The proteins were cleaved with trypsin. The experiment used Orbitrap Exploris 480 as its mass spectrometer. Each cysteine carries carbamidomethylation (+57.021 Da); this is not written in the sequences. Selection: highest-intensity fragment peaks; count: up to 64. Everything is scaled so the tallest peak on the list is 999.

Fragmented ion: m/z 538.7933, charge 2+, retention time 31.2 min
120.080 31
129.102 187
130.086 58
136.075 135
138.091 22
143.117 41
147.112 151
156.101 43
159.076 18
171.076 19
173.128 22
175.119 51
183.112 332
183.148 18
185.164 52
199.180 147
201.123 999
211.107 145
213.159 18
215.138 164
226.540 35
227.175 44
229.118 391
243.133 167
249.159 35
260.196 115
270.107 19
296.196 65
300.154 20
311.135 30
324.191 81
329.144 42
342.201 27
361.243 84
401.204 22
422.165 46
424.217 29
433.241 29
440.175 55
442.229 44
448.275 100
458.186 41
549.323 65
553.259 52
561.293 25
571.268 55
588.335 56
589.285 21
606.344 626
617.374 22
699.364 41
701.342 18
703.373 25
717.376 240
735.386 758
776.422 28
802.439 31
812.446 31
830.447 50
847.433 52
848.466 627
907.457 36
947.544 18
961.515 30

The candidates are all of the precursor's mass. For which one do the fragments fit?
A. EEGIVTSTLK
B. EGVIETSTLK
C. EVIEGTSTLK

C
Count the b and y ions that match: 6 for A, 6 for B and 11 for C.

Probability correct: 99%
Identified fragments: 201.12 -> a2 | 735.39 -> y7 | 848.47 -> y8 | 606.34 -> y6 | 229.12 -> b2 | 717.38 -> y7-H2O | 129.10 -> y1-H2O | 243.13 -> int. IE | 215.14 -> int. TL | 147.11 -> y1 | 211.11 -> b2-H2O | 260.20 -> y2 | 448.28 -> y4 | 361.24 -> y3 | 324.19 -> b3-H2O | 549.32 -> y5 | 130.09 -> y1-NH3 | 588.34 -> y6-H2O | 185.16 -> int. VI-CO | 342.20 -> b3 | 401.20 -> int. IEGT | 300.15 -> int. IEG | 159.08 -> int. GT | 213.16 -> int. VI | 947.54 -> y9